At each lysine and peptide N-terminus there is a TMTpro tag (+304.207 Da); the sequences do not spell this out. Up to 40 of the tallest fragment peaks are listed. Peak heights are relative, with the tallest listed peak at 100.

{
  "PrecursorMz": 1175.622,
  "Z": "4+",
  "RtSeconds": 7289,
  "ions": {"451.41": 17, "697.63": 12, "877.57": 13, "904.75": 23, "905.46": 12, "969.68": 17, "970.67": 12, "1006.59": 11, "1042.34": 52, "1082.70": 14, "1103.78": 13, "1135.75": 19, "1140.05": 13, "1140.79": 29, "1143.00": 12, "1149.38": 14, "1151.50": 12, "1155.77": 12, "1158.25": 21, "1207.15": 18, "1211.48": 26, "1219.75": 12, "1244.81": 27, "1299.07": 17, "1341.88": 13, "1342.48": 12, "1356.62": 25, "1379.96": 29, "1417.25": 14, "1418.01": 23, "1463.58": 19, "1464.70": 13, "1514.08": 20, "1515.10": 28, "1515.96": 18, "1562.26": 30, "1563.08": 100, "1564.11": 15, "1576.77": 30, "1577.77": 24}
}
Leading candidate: TLENDEEQEALPSLDKPGWYSQGNAVHLYELLK (90%)
Modified residues: only the fixed ones | Molecular formula: C193[13C]21H331N45[15N]6O66 | Bond coverage: 13 of 32 | Source protein: 5'-nucleotidase domain-containing protein 1 (NT5DC1, Q5TFE4) | Organism: Homo sapiens | Neutral mass: 4698.459 Da | Residues whose order the peaks leave open: T1-D5, Q8-L11, S13-D15, P17-V26
Annotated peaks:
451.41: y1
877.57: b5
904.75: y18+++
969.68: y5
970.67: y5 isotope
1006.59: b6
1042.34: y22+++
1082.70: y6
1135.75: b7
1140.05: y17++
1211.48: b16++
1219.75: y7
1299.07: b29+++
1341.88: b30+++
1356.62: y18++
1417.25: b32+++
1514.08: y21++
1562.26: y22++
1576.77: b11
1577.77: b11 isotope

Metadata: Biological source: Homo sapiens. The proteins had been digested by trypsin. The measurements used Orbitrap Fusion Lumos as the mass spectrometer and CID for fragmentation. Low-resolution MS/MS; allow 0.5 m/z on fragment masses.